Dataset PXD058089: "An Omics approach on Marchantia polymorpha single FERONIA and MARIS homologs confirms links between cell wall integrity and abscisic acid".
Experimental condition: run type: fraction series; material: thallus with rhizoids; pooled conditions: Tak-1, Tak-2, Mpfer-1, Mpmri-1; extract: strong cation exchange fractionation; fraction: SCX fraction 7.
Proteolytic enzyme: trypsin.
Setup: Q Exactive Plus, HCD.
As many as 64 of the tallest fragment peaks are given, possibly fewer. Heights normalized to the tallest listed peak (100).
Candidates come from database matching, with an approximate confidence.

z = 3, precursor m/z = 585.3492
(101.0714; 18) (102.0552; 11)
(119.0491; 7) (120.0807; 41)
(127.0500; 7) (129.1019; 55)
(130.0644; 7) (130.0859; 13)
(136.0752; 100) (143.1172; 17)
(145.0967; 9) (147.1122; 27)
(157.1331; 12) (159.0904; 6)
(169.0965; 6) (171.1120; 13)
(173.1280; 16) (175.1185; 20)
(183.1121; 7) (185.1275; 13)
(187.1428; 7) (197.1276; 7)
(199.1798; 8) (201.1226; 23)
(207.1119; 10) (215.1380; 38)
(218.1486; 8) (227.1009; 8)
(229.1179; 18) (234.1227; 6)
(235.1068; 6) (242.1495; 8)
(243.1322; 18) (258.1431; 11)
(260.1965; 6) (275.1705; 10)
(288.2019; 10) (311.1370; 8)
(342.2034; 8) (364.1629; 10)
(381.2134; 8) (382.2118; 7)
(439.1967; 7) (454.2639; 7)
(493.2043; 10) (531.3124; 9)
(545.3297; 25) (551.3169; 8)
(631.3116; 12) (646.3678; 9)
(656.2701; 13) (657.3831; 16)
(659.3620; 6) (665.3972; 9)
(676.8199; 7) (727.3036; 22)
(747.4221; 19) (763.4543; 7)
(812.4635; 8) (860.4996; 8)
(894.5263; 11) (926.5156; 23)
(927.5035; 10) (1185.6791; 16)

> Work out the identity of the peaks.
147.1122: y1, 260.1965: y2, 545.3297: y5, 646.3678: y6, 747.4221: y7, 860.4996: y8, 1185.6791: y11, 657.3831: y12++, 763.4543: y14++, 229.1179: b2, 342.2034: b3, 894.5263: b8, 129.1019: y1-H2O, 130.0859: y1-NH3, 812.4635: y15-NH3++, 201.1226: a2, 454.2639: internal-VKPE, 102.0552: immonium E

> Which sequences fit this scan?
LDIVKPEVLTTPTSLK
Confidence in the match: very high

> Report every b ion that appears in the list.
b2, b3 and b8.

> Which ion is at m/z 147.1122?
m/z 147.1122 is due to y1, that is, the last residue (K), charge 1+.

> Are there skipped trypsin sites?
Missed sites: 0.

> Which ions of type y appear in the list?
y1, y2, y5, y6, y7, y8, y11, y12 and y14.